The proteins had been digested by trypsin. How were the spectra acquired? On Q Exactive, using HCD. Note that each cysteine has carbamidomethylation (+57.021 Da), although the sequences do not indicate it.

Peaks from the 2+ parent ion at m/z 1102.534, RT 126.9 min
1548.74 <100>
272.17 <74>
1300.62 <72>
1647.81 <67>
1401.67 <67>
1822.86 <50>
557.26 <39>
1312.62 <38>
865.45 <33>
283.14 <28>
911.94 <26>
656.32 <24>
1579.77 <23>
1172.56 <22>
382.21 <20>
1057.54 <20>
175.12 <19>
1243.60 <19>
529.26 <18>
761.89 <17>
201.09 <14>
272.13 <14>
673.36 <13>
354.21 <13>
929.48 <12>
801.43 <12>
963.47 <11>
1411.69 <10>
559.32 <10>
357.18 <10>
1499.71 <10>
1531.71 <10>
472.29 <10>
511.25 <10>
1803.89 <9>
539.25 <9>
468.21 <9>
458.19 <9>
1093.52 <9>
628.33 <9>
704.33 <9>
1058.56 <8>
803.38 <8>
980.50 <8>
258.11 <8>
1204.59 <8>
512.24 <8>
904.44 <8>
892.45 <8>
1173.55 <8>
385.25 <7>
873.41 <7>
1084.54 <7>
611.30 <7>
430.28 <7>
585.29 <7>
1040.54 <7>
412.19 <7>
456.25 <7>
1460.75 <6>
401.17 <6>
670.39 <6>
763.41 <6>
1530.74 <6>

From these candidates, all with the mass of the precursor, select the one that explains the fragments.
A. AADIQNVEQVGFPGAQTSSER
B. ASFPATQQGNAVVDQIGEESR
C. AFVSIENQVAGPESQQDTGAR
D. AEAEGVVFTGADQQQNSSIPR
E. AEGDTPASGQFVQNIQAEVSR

D, that is, AEAEGVVFTGADQQQNSSIPR.

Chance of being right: 0.99
Identified fragments: 175.12 = y1 | 201.09 = b2 | 258.11 = int(AEG) | 272.13 = b3 | 272.17 = y2 | 357.18 = int(AEGV) | 385.25 = y3 | 401.17 = b4 | 458.19 = b5 | 472.29 = y4 | 529.26 = a6 | 539.25 = b6-H2O | 557.26 = b6 | 559.32 = y5 | 656.32 = b7 | 673.36 = y6 | 801.43 = y7 | 803.38 = b8 | 904.44 = b9 | 929.48 = y8 | 1057.54 = y9 | 1093.52 = p-H2O++ | 1172.56 = y10 | 1243.60 = y11 | 1300.62 = y12 | 1401.67 = y13 | 1530.74 = y14-H2O | 1531.71 = b15 | 1548.74 = y14 | 1647.81 = y15 | 1803.89 = y17